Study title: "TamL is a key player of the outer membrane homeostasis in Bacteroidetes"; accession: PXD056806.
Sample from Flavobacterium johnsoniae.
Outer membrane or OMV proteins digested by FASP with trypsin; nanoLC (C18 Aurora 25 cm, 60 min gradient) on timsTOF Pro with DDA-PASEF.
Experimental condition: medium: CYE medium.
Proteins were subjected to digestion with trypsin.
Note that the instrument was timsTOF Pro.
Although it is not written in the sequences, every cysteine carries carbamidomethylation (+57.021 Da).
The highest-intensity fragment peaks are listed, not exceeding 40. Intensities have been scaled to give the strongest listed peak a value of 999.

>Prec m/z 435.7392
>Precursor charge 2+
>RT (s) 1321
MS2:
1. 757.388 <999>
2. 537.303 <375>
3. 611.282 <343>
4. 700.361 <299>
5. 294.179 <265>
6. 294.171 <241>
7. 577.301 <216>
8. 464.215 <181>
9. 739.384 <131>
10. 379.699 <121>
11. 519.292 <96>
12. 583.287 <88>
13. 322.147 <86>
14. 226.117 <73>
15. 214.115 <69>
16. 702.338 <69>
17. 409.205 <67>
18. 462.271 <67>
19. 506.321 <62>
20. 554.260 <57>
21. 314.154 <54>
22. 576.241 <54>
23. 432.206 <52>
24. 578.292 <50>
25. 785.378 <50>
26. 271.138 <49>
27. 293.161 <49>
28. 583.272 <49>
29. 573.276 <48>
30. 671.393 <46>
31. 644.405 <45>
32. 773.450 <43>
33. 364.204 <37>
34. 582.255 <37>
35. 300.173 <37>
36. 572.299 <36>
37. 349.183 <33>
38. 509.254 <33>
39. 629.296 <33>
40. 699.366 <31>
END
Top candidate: LGYKDFK 99%
Mods: none
Calculated mass: 869.4647 Da
Bond coverage: 5 of 6
Species: Flavobacterium johnsoniae
Fragment ions:
- 757.388: y6
- 537.303: y4
- 700.361: y5
- 294.179: y2
- 577.301: b5
- 464.215: int. GYKD
- 739.384: y6-H2O
- 519.292: y4-H2O
- 409.205: y3
- 462.271: b4
- 554.260: int. YKDF